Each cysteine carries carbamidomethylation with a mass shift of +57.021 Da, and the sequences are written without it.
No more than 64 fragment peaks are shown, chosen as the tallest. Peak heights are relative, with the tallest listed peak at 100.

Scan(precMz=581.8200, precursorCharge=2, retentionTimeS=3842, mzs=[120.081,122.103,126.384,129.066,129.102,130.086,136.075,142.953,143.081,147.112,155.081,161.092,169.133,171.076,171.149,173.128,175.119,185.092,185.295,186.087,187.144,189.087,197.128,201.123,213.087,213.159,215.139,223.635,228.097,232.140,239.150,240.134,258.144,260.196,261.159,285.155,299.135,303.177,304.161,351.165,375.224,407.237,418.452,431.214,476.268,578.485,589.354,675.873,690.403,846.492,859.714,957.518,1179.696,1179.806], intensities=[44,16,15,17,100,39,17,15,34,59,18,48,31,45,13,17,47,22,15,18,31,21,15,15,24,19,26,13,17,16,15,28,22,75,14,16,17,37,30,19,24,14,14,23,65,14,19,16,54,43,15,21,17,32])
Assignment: STQGVTLTDLK - 0.99
Theoretical neutral mass: 1161.6241 Da; Explained intensity: 49%; Bond coverage: 8 of 10; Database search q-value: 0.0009; Taxon: Homo sapiens; Precursor neutral mass: 1161.625 Da; Order taken from the database: S1-T2, G4-V5
Identified fragments: 129.102 y(1)-H2O | 130.086 y(1)-NH3 | 147.112 y(1) | 161.092 a(2) | 171.076 b(2)-H2O | 189.087 b(2) | 240.134 internal GVT-H2O | 258.144 internal GVT | 260.196 y(2) | 285.155 internal QGV | 299.135 b(3)-H2O | 375.224 y(3) | 431.214 internal TLTD | 476.268 y(4) | 589.354 y(5) | 690.403 y(6) | 846.492 y(8) | 957.518 y(9)-NH3

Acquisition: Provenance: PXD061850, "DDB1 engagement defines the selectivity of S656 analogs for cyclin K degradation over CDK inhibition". The sample originates from Homo sapiens. The sample: strain: OCI-AML5; material: cells. Proteolysis was carried out with trypsin. The instrument in this experiment was Q Exactive HF; ions were fragmented by HCD.